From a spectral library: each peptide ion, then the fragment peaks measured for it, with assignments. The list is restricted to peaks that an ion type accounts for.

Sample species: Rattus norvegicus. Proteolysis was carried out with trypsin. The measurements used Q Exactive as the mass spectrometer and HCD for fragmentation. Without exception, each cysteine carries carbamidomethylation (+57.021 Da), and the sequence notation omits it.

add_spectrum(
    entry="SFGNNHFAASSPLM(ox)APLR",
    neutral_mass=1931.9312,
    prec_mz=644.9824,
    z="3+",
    mz=[175.119,207.113,235.108,274.120,282.180,288.205,356.173,358.177,385.255,407.237,423.176,456.293,539.332,603.332,716.407,749.468,804.337,813.466,875.375,946.422,987.519,1102.464],
    I=[53,100,14,11,17,9,10,9,21,23,9,51,33,50,24,41,14,50,19,25,10,19],
    assignment=["y(1)","a(2)","b(2)","b(3)-18","internal APL","y(2)","internal HFA","internal PLM(ox)","y(3)","y(7)(2+)","internal GNNH","y(4)","y(5)-64","y(5)","y(6)","y(7)-64","b(7)","y(7)","b(8)","b(9)","y(9)","b(11)-18"]
)
ID confidence: confident, 99%

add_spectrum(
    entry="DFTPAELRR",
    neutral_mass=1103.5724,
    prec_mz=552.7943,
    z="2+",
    mz=[158.093,175.119,235.108,263.103,346.138,362.709,364.150,371.223,421.745,444.304,495.278,543.786,556.322,627.355,644.385,724.409,741.436,825.458,842.486,930.461],
    I=[7,74,100,49,5,14,9,36,12,11,39,6,5,9,7,30,43,9,6,9],
    assignment=["y(1)-17","y(1)","a(2)","b(2)","b(3)-18","y(6)-17(2+)","b(3)","y(6)(2+)","y(7)(2+)","y(3)","y(8)(2+)","p-18(2+)","y(4)-17","y(5)-17","y(5)","y(6)-17","y(6)","y(7)-17","y(7)","b(8)"]
)
ID confidence: confident, 99%

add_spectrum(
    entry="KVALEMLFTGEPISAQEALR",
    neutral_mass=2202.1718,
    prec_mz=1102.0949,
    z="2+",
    mz=[157.134,175.119,185.128,200.177,201.124,210.162,228.172,243.134,261.091,271.213,281.198,282.181,284.198,288.203,299.208,314.170,359.242,374.177,384.297,412.293,445.211,488.280,513.340,541.337,616.344,644.383,672.374,687.379,757.463,767.450,774.407,785.458,887.500,904.539,932.525,967.512,984.546,1015.563,1033.574,1090.596,1093.086,1113.589,1170.611,1201.632,1219.638,1253.645,1271.658,1400.708,1418.725,1429.778,1513.791,1531.809,1587.846,1662.852,1773.882,1791.898,1904.983,1976.017,2029.069],
    I=[4,13,6,4,3,2,2,3,2,2,4,3,3,4,8,9,6,6,9,11,11,5,7,13,6,6,20,5,12,2,14,34,3,7,25,2,85,3,18,5,8,14,69,3,24,3,83,5,100,4,2,50,3,38,3,29,12,9,2],
    assignment=["internal AL-28","y(1)","internal AL","a(2)","internal IS","b(2)-18","b(2)","internal LE","internal EM","a(3)","b(3)-18","b(3)-17","internal VAL","y(2)","b(3)","internal ALE","y(3)","internal LEM","a(4)","b(4)","internal ALEM","y(4)","a(5)","b(5)","y(5)","a(6)","b(6)","y(6)","a(7)","b(7)-18","y(7)","b(7)","y(8)","a(8)","b(8)","y(9)-17","y(9)","b(9)-18","b(9)","b(10)","p-18(2+)","y(10)","y(11)","b(11)-18","b(11)","y(12)-18","y(12)","y(13)-18","y(13)","b(13)","y(14)-18","y(14)","b(15)","y(15)","y(16)-18","y(16)","y(17)","y(18)","b(19)"]
)
ID confidence: confident, 99%

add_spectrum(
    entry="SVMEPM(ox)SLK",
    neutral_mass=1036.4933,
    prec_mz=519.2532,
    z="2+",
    mz=[147.113,159.113,187.107,318.149,332.126,347.230,527.317,591.318,702.350,720.356,787.400,851.402],
    I=[5,100,26,3,5,4,19,35,4,8,21,27],
    assignment=["y(1)","a(2)","b(2)","b(3)","internal PM(ox)S","y(3)","y(5)-64","y(5)","y(6)-18","y(6)","y(7)-64","y(7)"]
)
ID confidence: confident, 99%

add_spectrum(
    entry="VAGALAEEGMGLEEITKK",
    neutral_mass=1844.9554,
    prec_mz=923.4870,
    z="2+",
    mz=[143.118,147.113,157.134,171.112,185.129,200.104,228.134,230.149,242.150,259.093,271.177,275.209,299.171,313.186,376.256,412.256,455.298,483.294,489.339,612.333,618.379,717.860,741.370,747.427,774.393,798.399,838.442,917.531,929.436,1048.566,1105.593,1216.615,1217.600,1234.634,1345.663,1363.673,1416.712,1434.710,1547.801,1675.842],
    I=[14,14,8,23,14,31,59,18,23,6,35,15,68,60,30,33,12,13,17,11,13,6,10,19,8,6,13,41,6,15,69,13,8,60,14,72,5,100,31,7],
    assignment=["a(2)","y(1)","internal AL-28","b(2)","internal AL","internal AGA","b(3)","internal TK","internal GAL","internal EE","a(4)","y(2)","b(4)","internal AGAL","y(3)","b(5)","a(6)","b(6)","y(4)","b(7)","y(5)","y(13)(2+)","b(8)","y(6)","y(14)(2+)","b(9)","y(16)(2+)","y(8)","b(10)","y(9)","y(10)","y(11)-18","y(11)-17","y(11)","y(12)-18","y(12)","y(13)-18","y(13)","y(14)","y(16)"]
)
ID confidence: confident, 99%

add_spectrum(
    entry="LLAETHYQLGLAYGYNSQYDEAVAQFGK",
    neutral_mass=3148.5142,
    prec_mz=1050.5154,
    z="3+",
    mz=[147.113,193.098,199.181,200.104,204.135,216.098,221.092,227.176,292.130,299.173,330.139,351.202,461.250,462.242,479.261,550.298,563.805,649.362,665.359,720.400,828.417,849.439,947.414,956.478,964.470,1069.559,1126.592,1127.545,1152.542,1238.561,1239.666,1310.711,1342.634,1456.652,1473.766,1474.767,1530.783,1676.748],
    I=[32,11,16,12,48,20,11,16,14,10,10,69,13,17,34,94,9,37,17,31,20,27,13,46,46,39,61,100,15,13,68,78,48,31,20,31,25,25],
    assignment=["y(1)","internal YG-28","a(2)","internal AQ","y(2)","internal SQ","internal YG","b(2)","internal YQ","internal QLG","internal NSQ","y(3)","y(4)-18","y(4)-17","y(4)","y(5)","b(10)(2+)","y(6)","b(6)","y(7)","b(7)","y(8)","y(17)-17(2+)","b(8)","y(9)","b(9)","b(10)","y(10)","y(21)-18(2+)","y(11)-17","b(11)","b(12)","y(12)","y(13)","b(13)","b(13) 13C","b(14)","y(15)"]
)
ID confidence: confident, 99%